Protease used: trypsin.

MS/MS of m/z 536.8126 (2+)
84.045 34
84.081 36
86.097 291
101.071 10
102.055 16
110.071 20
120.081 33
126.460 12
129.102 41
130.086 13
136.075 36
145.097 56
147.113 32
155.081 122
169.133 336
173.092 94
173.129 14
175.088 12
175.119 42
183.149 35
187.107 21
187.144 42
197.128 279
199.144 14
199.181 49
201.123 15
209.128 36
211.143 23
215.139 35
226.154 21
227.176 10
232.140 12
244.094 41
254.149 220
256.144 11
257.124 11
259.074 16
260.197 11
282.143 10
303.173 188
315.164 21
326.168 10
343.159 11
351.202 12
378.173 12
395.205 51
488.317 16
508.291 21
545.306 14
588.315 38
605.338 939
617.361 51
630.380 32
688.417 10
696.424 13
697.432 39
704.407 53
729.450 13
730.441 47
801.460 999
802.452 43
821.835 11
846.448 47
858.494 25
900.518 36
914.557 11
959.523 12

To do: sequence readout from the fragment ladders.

The uncharged mass of the precursor at m/z 536.8126 (2+) is 1071.611 Da.

The y-ion series, read from the C-terminus, with a start of 19.018 (water plus a proton):
y1 175.119: +156.101 = R
y2 232.140: +57.021 = G
y3 395.205: +163.065 = Y
y4 508.291: +113.086 = L/I
y5 605.338: +97.047 = P
y6 704.407: +99.069 = V
y7 801.460: +97.053 = P
y8 900.518: +99.058 = V
Spacing between the final y ion and MH+: 172.10 = a gap that may be A + T (this step gives no order)

Sequence with mass gaps: <gap 172.10>VPVPLYGR. Each L may be isoleucine.

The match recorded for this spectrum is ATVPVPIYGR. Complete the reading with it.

Gap 172.10 -> AT (172.085)
The whole peptide comes to 1071.608 Da, against 1071.611 measured.

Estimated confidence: 0.99
Ions assigned: {"imm L/I": 86.10, "imm Y": 136.08, "a2": 145.10, "b2-H2O": 155.08, "VP-CO internal": 169.13, "b2": 173.09, "TV-CO internal": 173.13, "y1": 175.12, "PI-CO internal": 183.15, "VP internal": 197.13, "TV internal": 201.12, "PI internal": 211.14, "y2": 232.14, "b3-H2O": 254.15, "y5^2": 303.17, "b4-H2O": 351.20, "y3-NH3": 378.17, "y3": 395.21, "y4": 508.29, "y5-NH3": 588.32, "y5": 605.34, "y6": 704.41, "y7": 801.46, "y8": 900.52}
Another precursor seems to contribute: AGDVIEIVTR/2 at m/z 536.80, with b3 244.09, b4 343.16, y4 488.32, y5 617.36, y6 730.44